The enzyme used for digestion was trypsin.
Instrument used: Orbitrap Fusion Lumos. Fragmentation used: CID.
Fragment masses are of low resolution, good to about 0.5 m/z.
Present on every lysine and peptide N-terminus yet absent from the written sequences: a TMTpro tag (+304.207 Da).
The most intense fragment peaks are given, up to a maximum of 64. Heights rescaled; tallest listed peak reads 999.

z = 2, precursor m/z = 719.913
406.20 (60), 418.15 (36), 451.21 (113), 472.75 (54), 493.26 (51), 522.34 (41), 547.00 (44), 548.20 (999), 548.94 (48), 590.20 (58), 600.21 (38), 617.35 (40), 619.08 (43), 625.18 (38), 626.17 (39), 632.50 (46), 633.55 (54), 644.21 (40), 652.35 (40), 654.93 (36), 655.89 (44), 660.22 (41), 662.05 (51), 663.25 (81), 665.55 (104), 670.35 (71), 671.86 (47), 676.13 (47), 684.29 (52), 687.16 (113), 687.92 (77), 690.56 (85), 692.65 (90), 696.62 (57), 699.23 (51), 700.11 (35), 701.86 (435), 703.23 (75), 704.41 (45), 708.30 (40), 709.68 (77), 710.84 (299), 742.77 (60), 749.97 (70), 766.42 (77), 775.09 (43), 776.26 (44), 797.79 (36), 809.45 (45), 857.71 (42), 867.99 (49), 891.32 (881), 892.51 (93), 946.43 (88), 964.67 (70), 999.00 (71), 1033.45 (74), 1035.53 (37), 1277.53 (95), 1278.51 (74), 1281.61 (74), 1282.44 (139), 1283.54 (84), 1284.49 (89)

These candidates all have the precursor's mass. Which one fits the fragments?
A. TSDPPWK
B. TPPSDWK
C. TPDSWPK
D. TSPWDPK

D, which is TSPWDPK.

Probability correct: 95%
Interpreted peaks: y1 451.21, y2 548.20, y3 663.25, y5 946.43, y6 1033.45, b1 406.20, b2 493.26, b3 590.20, b4 776.26, b5 891.32, parent-H2O++ 710.84, b5 isotope 892.51